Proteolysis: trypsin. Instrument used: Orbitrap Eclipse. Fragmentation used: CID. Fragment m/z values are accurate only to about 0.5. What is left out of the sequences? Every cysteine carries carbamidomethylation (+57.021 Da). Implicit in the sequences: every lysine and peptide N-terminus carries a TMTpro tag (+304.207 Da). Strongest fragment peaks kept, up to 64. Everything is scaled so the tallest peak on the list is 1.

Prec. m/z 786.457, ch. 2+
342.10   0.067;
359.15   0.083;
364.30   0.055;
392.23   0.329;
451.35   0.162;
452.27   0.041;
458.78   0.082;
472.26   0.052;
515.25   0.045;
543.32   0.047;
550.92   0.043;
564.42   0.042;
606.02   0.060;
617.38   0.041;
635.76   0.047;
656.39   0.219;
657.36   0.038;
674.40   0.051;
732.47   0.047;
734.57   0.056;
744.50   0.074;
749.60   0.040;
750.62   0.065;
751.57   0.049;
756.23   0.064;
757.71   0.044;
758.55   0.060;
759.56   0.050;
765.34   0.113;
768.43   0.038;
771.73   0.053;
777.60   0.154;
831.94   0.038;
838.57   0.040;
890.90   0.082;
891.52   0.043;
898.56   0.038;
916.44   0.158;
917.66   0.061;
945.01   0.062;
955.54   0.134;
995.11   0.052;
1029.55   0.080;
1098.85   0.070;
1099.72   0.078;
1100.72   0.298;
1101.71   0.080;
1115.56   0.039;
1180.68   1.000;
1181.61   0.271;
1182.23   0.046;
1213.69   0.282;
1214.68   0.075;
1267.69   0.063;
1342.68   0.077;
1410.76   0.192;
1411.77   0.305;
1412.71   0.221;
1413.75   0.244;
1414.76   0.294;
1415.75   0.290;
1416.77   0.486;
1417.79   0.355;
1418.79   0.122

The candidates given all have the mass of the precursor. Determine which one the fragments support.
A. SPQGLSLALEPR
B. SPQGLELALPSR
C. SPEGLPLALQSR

The answer is B. The b and y ion matches total 6 for A, 14 for B and 3 for C.

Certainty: 0.99
Labelled peaks:
- y(3)-NH3+, 342.10
- y(3)+, 359.15
- a(1)+, 364.30
- b(1)+, 392.23
- y(4)+, 472.26
- y(5)+, 543.32
- b(3)+, 617.38
- y(6)+ or b(4)-H2O+, 656.39
- b(4)+, 674.40
- y(7)-NH3+, 768.43
- precursor-H2O++, 777.60
- b(6)+, 916.44
- y(9)+, 955.54
- b(7)+, 1029.55
- b(8)+, 1100.72
- b(8)+ isotope, 1101.71
- y(11)+, 1180.68
- y(11)+ isotope, 1181.61
- b(9)+, 1213.69
- b(9)+ isotope, 1214.68